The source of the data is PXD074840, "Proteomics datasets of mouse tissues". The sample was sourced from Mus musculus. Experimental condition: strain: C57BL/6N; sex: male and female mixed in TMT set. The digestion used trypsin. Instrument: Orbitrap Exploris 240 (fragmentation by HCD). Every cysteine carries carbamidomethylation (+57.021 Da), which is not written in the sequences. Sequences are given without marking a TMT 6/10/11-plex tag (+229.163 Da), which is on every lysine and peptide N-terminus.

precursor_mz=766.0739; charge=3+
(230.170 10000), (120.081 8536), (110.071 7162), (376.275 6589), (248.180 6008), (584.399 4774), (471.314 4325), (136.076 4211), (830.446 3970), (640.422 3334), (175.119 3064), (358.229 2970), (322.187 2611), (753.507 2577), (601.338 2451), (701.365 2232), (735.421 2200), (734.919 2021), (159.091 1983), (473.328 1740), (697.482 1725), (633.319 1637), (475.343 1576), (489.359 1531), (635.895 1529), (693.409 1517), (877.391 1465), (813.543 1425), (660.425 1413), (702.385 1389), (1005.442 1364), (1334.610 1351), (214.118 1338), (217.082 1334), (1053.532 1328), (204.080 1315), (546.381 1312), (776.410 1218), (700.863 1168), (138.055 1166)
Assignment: SPLIIFSDCNMENAVK - fairly confident
Modifications: only the fixed ones | Bond coverage: 6 of 15 | Residues whose order the peaks leave open: S1-I4, F6-E12
Explained peaks: 120.08 (F immonium), 230.17 (tag ion), 376.28 (y1), 475.34 (y2), 546.38 (y3), 640.42 (b4), 660.43 (y4), 753.51 (b5)